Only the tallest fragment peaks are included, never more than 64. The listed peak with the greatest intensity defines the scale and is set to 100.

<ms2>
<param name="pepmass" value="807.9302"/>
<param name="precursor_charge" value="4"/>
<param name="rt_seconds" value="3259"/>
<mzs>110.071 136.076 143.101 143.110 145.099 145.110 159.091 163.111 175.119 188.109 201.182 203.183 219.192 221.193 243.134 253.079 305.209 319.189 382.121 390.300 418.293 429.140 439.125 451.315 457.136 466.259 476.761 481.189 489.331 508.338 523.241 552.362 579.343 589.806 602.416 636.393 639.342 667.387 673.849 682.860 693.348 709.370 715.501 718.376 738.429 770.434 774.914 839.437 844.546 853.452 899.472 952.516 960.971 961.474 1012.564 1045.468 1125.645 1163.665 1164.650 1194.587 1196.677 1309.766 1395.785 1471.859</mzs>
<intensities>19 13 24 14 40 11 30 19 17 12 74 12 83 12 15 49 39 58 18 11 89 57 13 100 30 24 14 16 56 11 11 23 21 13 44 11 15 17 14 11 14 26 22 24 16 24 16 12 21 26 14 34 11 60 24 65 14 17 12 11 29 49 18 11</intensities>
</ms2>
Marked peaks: 451.32 -> y1, 961.47 -> b14^2+, 305.21 -> cleaved tag, 952.52 -> b5, 853.45 -> b4, 709.37 -> b10-H2O^2+, 718.38 -> b10^2+, 552.36 -> y2, 667.39 -> y3, 774.91 -> b11^2+, 738.43 -> y4, 639.34 -> b8^2+, 476.76 -> b5^2+, 673.85 -> b9-H2O^2+, 136.08 -> Imm-Y, 589.81 -> b7^2+, 839.44 -> b12^2+, 682.86 -> b9^2+
Interpretation: [iTRAQ8plex]-RDNYVPEVSALEEDIIEVDADTK[iTRAQ8plex] (0.90)
Modified residues: an iTRAQ 8-plex tag on the N-terminus and an iTRAQ 8-plex tag on K23; Precursor error: +8.0 ppm; Share of listed intensity explained: 27%; Backbone bonds with an ion: 13 of 22; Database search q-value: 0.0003; From protein: Small ribosomal subunit protein eS17 (C7M84_013113, A0A423SX22); Taxon: Penaeus vannamei; Measured neutral mass: 3227.692 Da

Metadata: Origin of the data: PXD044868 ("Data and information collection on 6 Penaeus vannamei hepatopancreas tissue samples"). The origin of the sample is Penaeus vannamei. The sample: material: hepatopancreas; treatment: white spot syndrome virus infection; time: 12 h post infection. Digestion was done with trypsin. Analysis was carried out on Q Exactive HF.